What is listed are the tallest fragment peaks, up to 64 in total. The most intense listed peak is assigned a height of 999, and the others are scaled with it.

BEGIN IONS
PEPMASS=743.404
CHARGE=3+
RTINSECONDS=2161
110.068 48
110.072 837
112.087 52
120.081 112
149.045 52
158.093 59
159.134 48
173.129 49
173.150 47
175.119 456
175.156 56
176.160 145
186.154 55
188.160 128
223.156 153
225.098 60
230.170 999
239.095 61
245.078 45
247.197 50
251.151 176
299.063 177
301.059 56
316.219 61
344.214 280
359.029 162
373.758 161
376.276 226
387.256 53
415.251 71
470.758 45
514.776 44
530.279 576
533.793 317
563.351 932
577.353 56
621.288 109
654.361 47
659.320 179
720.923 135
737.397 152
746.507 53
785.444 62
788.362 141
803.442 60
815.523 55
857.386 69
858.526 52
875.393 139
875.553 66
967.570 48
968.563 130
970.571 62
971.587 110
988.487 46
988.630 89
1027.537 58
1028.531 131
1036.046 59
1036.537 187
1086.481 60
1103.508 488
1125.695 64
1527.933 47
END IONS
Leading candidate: [TMT6plex]-NADEESLDHLETLK[TMT6plex]R (75%) / something unlisted (25%)
Measured neutral mass: 2227.190 Da
Interpreted peaks: immonium H = 110.072, immonium R-NH3 = 112.087, y1-NH3 = 158.093, y1 = 175.119, internal HL-CO = 223.156, whole tag = 230.170, internal DE = 245.078, internal HL = 251.151, a1 = 316.219, b1 = 344.214, y4++ = 373.758, a2 = 387.256, b2 = 415.251, b3 = 530.279, y7++ = 563.351, b4 = 659.320, y10++ = 720.923, precursor-H2O+++ = 737.397, y4 = 746.507, y11++ = 785.444, b5 = 788.362, b6-H2O = 857.386, y5-NH3 = 858.526, b6 = 875.393, y5 = 875.553, b7 = 988.487, y6 = 988.630, b14++ = 1027.537, b8-NH3 = 1086.481, b8 = 1103.508, y7 = 1125.695

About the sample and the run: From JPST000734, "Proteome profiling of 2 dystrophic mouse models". Sample: Mus musculus. Sample conditions: strain: C57BL/6 background; material: tibialis anterior muscle; health: mixed: healthy and Duchenne muscular dystrophy models; time: 80 weeks of age; multiplexed genotypes: wild type, mdx, mdx52 (3 mice each); fraction: IEF fraction 72. Proteins were cut into peptides with trypsin. These are HCD spectra acquired on Q Exactive.